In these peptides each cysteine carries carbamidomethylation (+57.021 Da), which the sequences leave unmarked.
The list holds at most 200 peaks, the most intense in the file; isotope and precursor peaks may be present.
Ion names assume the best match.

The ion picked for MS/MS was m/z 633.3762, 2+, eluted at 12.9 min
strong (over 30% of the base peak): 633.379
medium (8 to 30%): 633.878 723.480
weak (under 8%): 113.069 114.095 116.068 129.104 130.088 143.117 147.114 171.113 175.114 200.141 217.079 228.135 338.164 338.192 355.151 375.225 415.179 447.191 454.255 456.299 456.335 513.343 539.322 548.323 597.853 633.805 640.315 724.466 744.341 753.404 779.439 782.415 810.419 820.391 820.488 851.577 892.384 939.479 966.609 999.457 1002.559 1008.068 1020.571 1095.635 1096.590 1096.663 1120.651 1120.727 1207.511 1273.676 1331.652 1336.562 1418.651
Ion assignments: y1 +K at 147.114 | y5 at 513.343 | y7 +PI at 723.480 | y8 +K at 851.577 | y9 +D at 966.609 | y10 +E at 1095.635 | y10 2+ at 548.323 | y11 2+ +V at 597.853 | b2 +AV at 171.113 | b4 +ED at 415.179 | b7 +KPI at 753.404 | b9 2+ +GP at 454.255 | b10 +L at 1020.571 | y1-H2O at 129.104 | y1-NH3 at 130.088 | y10-H2O 2+ at 539.322 | b10-H2O at 1002.559 | a2 at 143.117 | precursor 2+ at 633.379 | precursor 2+ isotope at 633.878
Peptide matches:
  AVEDKPIGPLVK [99%]
Calculated monoisotopic mass: 1264.7391 Da
Precursor mass error: -1.0 ppm
Matched intensity: 78%
Bonds covered: 9 of 11
Precursor neutral mass: 1264.738 Da
Residues whose order the peaks leave open: P6-I7, G8-P9

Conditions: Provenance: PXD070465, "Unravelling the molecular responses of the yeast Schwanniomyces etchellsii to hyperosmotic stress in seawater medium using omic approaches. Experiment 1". Recorded for this sample: organism: Schwanniomyces etchellsii; strain: CECT 11406; material: yeast cells. Peptides were produced with trypsin as the protease. The peptides were measured on TripleTOF 6600+.